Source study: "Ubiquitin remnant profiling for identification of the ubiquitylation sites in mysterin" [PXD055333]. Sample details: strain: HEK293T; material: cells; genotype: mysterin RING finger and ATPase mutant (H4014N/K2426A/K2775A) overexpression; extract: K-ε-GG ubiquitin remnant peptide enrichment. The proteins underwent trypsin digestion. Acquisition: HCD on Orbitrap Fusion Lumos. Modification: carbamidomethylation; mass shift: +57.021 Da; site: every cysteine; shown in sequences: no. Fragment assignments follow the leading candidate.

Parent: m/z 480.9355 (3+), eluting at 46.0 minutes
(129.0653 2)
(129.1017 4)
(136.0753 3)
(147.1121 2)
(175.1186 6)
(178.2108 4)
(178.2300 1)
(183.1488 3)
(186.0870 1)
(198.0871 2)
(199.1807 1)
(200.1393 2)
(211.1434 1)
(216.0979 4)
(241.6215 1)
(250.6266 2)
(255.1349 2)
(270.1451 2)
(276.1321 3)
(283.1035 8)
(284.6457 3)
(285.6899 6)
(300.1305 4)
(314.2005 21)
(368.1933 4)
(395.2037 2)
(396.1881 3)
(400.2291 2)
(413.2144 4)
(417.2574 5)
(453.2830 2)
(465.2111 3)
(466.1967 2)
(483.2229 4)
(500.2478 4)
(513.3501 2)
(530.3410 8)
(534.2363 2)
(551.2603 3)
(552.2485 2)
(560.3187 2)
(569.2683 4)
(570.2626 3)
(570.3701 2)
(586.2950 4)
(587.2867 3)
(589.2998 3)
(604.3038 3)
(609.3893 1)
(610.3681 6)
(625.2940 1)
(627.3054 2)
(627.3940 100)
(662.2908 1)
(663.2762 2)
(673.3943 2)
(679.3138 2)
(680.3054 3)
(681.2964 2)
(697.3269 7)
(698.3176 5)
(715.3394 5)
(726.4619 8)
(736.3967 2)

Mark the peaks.
175.12 = y1, 183.15 = internal PL-28, 186.09 = b2, 198.09 = internal SQ-18, 211.14 = internal PL, 216.10 = internal SQ, 283.10 = b3-17, 300.13 = b3, 314.20 = y4^2, 395.20 = b4-18, 396.19 = b4-17, 400.23 = y2-17, 413.21 = b4, 417.26 = y2, 453.28 = internal PLK[GG], 483.22 = b5-17, 500.25 = b5, 530.34 = y3, 569.27 = b6-18, 610.37 = y4-17, 627.39 = y4, 697.33 = b7-18, 698.32 = b7-17, 715.34 = b7, 726.46 = y5

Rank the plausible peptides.
QGNLSSQVPLK[GG]R
Estimated confidence: confident, 99%
Next best: none found

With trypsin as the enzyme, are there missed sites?
There are none.

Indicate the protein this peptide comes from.
DNA-dependent protein kinase catalytic subunit (PRKDC, P78527), residues 3148 to 3159.

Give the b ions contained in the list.
b2, b3, b4, b5 and b7.